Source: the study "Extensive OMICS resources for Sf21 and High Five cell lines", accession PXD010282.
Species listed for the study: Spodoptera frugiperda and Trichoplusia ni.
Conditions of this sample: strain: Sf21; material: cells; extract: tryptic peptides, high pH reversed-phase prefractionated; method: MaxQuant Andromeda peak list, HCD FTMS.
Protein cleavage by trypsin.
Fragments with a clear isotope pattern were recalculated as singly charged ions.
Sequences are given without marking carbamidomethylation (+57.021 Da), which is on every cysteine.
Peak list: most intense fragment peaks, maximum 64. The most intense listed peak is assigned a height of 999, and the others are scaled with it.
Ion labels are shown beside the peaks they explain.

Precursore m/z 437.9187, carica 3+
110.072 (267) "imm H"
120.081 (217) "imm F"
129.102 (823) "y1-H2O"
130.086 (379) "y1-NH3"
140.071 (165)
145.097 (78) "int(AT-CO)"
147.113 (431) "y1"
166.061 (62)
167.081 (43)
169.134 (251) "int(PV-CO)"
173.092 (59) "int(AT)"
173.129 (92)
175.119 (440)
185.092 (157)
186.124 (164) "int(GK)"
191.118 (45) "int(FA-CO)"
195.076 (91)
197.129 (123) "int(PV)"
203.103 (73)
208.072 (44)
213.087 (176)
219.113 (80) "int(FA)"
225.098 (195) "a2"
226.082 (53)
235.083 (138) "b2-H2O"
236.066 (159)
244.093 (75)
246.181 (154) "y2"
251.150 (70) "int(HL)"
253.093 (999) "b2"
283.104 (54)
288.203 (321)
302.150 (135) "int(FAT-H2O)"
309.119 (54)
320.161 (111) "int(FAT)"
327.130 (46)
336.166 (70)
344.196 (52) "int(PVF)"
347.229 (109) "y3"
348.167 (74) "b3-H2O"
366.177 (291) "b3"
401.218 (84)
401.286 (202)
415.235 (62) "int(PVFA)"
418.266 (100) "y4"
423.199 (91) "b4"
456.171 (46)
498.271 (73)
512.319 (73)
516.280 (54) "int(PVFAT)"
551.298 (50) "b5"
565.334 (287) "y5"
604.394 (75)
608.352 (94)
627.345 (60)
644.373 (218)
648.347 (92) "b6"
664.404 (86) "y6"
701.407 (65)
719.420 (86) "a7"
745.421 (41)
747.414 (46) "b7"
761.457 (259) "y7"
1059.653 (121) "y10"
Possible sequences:
1. DHLGKPVFATVK, probability 0.99
Modified residues: none
Theoretical neutral mass: 1310.7347 Da
Precursor mass error: -0.3 ppm
Intensity explained: 67%
Backbone bonds with an ion: 10 of 11
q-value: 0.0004
Measured neutral mass: 1310.734 Da